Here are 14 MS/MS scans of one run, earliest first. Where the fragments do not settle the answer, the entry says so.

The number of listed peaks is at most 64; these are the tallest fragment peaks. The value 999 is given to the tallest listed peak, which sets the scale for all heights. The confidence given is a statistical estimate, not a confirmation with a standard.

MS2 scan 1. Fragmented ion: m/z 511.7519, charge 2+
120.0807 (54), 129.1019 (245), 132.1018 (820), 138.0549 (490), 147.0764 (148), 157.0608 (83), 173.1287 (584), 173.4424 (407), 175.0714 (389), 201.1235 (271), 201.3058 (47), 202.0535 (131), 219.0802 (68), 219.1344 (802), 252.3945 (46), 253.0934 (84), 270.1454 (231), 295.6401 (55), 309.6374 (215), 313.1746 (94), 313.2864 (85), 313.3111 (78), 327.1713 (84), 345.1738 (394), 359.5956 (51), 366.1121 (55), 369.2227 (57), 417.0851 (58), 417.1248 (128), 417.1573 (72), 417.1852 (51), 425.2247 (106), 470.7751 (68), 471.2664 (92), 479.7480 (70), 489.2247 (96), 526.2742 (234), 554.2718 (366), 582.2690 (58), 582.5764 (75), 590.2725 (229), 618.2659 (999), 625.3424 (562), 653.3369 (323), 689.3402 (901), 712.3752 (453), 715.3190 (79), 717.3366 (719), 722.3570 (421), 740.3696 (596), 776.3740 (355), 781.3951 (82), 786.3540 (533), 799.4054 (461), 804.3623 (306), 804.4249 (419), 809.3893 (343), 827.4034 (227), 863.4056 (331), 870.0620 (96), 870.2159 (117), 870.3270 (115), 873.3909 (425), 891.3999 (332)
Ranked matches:
1) AM(ox)NREVSSL - good
Molecular formula: C40H71N13O16S; Mass error: +2.9 ppm; Taxon: Homo sapiens; Order taken from the database: A1-M2, N3-R4
Fragment assignments: 618.2659 b5; 689.3402 a6; 132.1018 y1; 219.1344 y2; 717.3366 b6; 740.3696 b7-64; 786.3540 b7-18; 873.3909 b8-18; 804.4249 y7; 554.2718 b5-64; 776.3740 a7; 891.3999 b8; 863.4056 a8; 653.3369 b6-64; 804.3623 b7; 201.1235 y2-18; 590.2725 a5; 827.4034 b8-64; 309.6374 b5^2; 425.2247 b4-64; 489.2247 b4; 219.0802 b2

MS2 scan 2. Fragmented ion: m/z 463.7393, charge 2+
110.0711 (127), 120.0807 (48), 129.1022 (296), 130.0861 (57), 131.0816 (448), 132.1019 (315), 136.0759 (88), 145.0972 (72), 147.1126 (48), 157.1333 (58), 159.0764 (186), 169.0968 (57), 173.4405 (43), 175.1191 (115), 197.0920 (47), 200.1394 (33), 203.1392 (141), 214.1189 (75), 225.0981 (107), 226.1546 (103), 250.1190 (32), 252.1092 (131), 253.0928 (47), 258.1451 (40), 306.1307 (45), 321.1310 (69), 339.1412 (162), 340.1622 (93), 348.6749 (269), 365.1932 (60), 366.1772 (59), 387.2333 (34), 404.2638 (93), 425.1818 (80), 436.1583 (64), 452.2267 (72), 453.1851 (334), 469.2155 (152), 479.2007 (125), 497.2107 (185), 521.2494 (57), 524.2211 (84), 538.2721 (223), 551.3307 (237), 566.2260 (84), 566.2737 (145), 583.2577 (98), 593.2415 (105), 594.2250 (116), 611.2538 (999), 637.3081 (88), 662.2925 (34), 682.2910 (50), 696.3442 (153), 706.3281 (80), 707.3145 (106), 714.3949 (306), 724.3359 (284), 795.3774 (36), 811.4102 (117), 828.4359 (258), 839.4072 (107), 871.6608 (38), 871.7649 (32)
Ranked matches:
1) SANSHNIAL - good
Molecular formula: C38H63N13O14; Mass error: +2.5 ppm; Taxon: Homo sapiens; Order taken from the database: S1-A2, N3-H5
Fragment assignments: 611.2538 b6; 131.0816 a2; 453.1851 int(NSHN); 132.1019 y1; 724.3359 b7; 159.0764 b2; 497.2107 b5; 339.1412 int(NSH); 696.3442 a7; 469.2155 a5; 203.1392 y2; 110.0711 H immonium; 479.2007 b5-18; 594.2250 b6-17; 707.3145 b7-17; 593.2415 b6-18; 583.2577 a6; 706.3281 b7-18; 452.2267 int(SHNI); 321.1310 int(NSH-18); 365.1932 int(HNI); 306.1307 b6^2; 795.3774 b8

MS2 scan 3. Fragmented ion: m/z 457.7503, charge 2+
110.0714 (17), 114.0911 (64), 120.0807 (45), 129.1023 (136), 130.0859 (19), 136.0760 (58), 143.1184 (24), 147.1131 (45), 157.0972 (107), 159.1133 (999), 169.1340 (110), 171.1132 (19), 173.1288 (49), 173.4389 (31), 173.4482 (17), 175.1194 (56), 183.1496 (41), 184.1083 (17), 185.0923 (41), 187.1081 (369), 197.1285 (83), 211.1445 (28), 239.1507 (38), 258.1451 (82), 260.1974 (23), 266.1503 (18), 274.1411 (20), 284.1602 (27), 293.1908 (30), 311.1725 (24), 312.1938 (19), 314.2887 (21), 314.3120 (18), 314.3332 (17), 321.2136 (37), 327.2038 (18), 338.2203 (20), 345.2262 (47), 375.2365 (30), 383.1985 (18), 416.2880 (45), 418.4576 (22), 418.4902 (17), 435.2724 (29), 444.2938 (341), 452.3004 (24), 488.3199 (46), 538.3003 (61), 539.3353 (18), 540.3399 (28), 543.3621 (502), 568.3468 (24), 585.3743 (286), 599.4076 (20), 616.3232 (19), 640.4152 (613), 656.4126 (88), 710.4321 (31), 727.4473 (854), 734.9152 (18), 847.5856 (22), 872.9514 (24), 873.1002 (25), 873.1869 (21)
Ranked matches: no peptide assigned
Some peaks fit a peptide that may have been co-isolated: SVAAPITVR (2+, m/z 457.28): 175.1194 y1; 187.1081 b2; 258.1451 b3; 375.2365 y3; 488.3199 y4; 585.3743 y5; 656.4126 y6; 727.4473 y7

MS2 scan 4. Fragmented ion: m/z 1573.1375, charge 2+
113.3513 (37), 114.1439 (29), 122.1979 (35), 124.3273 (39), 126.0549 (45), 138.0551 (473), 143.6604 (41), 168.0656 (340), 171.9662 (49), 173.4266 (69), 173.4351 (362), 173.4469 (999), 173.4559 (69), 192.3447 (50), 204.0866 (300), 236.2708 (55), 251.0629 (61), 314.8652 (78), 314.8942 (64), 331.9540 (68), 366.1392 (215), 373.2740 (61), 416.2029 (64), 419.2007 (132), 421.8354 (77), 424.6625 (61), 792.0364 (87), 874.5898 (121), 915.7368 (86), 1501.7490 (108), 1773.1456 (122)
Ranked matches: unassigned

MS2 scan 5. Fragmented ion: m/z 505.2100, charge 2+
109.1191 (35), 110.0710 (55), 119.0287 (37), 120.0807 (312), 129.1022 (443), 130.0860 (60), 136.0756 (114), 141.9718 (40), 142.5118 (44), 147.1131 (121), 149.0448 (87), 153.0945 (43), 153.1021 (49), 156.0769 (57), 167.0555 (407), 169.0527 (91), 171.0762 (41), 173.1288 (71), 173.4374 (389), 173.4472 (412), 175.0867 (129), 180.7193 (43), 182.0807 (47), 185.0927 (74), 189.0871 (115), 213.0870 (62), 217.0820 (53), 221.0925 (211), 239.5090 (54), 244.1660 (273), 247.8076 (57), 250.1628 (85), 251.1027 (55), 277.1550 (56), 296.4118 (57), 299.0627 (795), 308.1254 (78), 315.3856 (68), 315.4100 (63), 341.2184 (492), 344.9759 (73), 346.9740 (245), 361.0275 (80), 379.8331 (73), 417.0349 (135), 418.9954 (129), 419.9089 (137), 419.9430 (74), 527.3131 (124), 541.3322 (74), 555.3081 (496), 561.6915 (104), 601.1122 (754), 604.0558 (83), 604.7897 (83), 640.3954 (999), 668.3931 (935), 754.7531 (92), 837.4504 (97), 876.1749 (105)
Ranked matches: unassigned

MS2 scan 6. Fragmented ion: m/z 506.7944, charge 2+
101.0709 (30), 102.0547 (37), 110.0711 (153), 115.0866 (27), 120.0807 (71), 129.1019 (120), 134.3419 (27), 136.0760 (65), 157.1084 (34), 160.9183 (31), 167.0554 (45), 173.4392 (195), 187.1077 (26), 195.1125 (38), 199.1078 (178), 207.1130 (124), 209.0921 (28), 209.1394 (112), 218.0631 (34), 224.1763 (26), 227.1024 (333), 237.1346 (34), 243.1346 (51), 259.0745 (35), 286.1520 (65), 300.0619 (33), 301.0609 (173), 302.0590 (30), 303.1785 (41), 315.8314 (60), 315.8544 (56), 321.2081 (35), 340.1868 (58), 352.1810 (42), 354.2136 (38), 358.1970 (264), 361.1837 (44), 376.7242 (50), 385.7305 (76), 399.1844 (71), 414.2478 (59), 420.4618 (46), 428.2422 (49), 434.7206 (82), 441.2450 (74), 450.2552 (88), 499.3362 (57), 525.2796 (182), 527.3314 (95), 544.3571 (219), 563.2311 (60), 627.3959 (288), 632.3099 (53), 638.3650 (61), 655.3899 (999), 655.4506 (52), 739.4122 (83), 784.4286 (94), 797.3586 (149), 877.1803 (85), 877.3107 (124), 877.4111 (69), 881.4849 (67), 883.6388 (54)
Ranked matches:
1) REKIQPEI - good
Molecular formula: C44H77N13O14; Mass error: +2.9 ppm; Taxon: Homo sapiens; Order taken from the database: R1-E2
Fragment assignments: 655.3899 b5; 627.3959 a5; 358.1970 y3; 527.3314 b4; 441.2450 b7^2; 881.4849 b7; 286.1520 b2; 638.3650 b5-17; 414.2478 b3; 340.1868 y3-18; 499.3362 a4; 243.1346 y2-18; 376.7242 b6^2; 102.0547 E immonium; 101.0709 Q immonium

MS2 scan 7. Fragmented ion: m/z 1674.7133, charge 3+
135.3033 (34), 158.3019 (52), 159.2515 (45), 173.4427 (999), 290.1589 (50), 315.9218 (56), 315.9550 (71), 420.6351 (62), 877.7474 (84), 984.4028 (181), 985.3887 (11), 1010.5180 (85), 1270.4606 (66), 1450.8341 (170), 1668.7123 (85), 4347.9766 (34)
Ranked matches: unassigned

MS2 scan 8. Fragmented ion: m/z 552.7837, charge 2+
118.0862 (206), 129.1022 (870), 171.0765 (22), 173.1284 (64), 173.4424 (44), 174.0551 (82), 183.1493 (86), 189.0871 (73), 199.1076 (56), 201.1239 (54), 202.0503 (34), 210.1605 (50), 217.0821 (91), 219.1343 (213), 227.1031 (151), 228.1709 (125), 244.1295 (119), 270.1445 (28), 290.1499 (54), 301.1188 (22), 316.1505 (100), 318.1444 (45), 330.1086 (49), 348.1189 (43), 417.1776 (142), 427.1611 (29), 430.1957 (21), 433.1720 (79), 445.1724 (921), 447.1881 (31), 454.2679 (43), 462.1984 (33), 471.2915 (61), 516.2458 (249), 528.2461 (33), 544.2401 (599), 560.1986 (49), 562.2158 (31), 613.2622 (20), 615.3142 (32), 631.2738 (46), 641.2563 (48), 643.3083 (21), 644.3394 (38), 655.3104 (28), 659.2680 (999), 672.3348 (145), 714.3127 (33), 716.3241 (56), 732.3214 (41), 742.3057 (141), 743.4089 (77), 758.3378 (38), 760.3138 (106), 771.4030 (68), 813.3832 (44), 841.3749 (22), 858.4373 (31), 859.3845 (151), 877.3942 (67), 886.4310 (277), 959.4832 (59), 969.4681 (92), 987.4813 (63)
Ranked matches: no peptide assigned

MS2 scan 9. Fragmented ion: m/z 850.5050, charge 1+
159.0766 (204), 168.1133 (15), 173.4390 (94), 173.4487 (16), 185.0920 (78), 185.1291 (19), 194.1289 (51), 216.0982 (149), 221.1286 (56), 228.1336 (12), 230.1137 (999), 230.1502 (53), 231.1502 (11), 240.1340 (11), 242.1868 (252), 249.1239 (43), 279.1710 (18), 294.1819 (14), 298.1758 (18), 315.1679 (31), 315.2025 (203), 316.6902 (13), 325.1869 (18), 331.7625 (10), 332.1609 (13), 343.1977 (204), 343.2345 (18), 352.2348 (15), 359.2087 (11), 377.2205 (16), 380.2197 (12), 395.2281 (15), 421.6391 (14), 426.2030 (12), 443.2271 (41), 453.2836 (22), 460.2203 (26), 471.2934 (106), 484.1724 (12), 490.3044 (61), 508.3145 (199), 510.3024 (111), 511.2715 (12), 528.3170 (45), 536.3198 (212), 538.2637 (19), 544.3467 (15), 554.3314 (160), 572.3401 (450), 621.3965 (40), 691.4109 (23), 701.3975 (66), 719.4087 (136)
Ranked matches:
1) TGALKTFI - good
Molecular formula: C40H67N9O11; Mass error: +2.0 ppm; Taxon: Homo sapiens; Order taken from the database: T1-G2
Fragment assignments: 230.1137 b3; 572.3401 b6; 242.1868 int(LK); 343.1977 b4; 159.0766 b2; 315.2025 a4; 508.3145 y4; 554.3314 b6-18; 719.4087 b7; 471.2934 b5; 701.3975 b7-18; 490.3044 y4-18; 221.1286 int(TF-28); 230.1502 int(KT); 249.1239 int(TF); 621.3965 y5; 691.4109 a7; 453.2836 b5-18; 185.1291 int(AL); 325.1869 b4-18; 343.2345 int(LKT); 279.1710 y2; 377.2205 int(KTF); 544.3467 a6; 380.2197 y3; 359.2087 int(KTF-18)

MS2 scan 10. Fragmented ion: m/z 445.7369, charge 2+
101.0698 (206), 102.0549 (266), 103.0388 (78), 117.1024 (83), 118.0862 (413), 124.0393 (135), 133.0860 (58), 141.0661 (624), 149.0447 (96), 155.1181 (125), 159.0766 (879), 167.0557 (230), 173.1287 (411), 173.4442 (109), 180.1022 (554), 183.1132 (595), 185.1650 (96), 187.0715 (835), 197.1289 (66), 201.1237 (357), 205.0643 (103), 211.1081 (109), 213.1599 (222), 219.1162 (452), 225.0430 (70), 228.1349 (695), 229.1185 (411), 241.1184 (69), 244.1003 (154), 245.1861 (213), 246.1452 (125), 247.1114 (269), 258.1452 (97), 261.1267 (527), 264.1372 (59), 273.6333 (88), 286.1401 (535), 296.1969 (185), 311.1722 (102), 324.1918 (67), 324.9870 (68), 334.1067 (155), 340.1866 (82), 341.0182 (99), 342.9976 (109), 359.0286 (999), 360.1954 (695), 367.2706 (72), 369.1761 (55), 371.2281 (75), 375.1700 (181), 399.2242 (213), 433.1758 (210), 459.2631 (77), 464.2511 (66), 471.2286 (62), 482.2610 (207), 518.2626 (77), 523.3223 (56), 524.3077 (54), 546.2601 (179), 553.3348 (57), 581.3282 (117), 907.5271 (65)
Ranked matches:
1) GEVLM(ox)VQV - firm
Molecular formula: C38H67N9O13S; Mass error: +1.5 ppm; Taxon: Homo sapiens; Order taken from the database: G1-E2
Fragment assignments: 159.0766 a2; 187.0715 b2; 228.1349 y2-18; 360.1954 int(VLM(ox)); 286.1401 b3; 118.0862 y1; 229.1185 y2-17; 102.0549 E immonium; 399.2242 b4; 482.2610 b5-64; 101.0698 Q immonium; 375.1700 int(M(ox)VQ); 546.2601 b5; 246.1452 y2; 581.3282 b6-64; 258.1452 a3; 459.2631 int(VLM(ox)V); 518.2626 a5; 371.2281 a4

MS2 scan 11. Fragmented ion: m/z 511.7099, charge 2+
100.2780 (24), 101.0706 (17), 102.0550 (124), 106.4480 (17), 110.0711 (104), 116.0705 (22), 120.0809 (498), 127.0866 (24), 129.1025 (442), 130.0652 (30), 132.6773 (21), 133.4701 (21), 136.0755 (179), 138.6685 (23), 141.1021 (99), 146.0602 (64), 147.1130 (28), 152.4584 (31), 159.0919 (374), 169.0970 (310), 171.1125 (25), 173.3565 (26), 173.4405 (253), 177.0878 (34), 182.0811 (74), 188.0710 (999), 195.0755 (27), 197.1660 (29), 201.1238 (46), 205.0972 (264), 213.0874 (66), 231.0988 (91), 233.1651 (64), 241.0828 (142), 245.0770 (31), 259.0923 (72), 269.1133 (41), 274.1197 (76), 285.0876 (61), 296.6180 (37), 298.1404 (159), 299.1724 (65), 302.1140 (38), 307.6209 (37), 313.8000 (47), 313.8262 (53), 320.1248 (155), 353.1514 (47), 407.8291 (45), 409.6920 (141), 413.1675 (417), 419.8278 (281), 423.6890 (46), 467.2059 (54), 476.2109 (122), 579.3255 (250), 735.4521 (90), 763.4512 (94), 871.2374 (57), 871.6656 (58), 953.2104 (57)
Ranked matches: unknown

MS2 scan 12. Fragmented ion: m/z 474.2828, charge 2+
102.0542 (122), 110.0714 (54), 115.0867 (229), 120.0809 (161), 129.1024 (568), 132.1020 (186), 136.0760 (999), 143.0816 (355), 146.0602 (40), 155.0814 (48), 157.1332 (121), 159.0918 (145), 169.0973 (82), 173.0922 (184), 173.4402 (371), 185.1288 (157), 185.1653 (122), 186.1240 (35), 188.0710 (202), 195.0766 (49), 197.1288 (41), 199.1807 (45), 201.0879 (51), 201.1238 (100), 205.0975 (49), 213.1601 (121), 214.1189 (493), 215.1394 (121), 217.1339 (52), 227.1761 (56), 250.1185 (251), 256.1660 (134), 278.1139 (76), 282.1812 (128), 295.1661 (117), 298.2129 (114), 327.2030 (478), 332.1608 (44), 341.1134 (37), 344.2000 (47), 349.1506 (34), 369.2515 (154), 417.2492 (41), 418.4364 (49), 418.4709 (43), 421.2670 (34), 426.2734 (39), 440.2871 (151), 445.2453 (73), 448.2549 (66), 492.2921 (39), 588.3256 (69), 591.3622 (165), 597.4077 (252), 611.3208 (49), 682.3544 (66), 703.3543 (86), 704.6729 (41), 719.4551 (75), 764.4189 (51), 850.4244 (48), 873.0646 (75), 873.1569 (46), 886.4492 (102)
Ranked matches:
1) AAALLVNYI - good
Molecular formula: C45H74N10O12; Mass error: +2.4 ppm; Taxon: Homo sapiens; Order taken from the database: V6-N7
Fragment assignments: 136.0760 Y immonium; 214.1189 b3; 327.2030 b4; 143.0816 b2; 115.0867 a2; 132.1020 y1; 369.2515 int(AALL); 440.2871 b5; 256.1660 int(AAL); 295.1661 y2; 298.2129 int(ALL); 186.1240 a3

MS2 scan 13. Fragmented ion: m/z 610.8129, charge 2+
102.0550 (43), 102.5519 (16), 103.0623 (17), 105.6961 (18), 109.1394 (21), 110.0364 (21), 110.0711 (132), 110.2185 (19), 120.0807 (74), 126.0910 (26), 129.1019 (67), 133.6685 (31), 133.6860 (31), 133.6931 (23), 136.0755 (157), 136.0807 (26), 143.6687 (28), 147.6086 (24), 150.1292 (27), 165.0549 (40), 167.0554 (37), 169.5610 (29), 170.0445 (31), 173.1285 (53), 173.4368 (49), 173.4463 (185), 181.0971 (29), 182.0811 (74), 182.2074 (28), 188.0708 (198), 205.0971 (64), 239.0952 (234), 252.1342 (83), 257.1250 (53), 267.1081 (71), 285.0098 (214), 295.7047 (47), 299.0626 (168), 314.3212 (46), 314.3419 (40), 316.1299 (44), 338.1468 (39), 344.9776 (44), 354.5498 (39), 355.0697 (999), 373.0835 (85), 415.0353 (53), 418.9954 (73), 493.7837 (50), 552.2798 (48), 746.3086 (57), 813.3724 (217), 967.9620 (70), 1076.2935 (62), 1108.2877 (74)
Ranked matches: unassigned

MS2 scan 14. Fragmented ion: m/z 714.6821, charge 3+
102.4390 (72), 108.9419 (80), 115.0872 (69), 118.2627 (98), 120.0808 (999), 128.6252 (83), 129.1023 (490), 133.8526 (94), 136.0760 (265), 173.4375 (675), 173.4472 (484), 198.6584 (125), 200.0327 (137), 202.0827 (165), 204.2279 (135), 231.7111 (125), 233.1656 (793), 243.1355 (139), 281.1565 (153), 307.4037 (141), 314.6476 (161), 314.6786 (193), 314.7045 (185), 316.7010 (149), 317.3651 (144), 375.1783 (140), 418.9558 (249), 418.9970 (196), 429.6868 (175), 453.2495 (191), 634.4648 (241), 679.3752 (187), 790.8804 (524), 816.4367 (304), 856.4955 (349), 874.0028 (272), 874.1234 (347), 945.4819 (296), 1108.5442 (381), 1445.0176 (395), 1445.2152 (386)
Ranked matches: not identified

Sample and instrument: The specimen is from Homo sapiens. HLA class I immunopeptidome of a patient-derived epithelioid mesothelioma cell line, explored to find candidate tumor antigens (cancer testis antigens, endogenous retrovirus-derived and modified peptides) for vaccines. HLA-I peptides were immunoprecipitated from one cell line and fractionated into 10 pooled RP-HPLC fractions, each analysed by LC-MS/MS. Which protease was used? None; the peptides were measured undigested. MS/MS acquired on Orbitrap Fusion.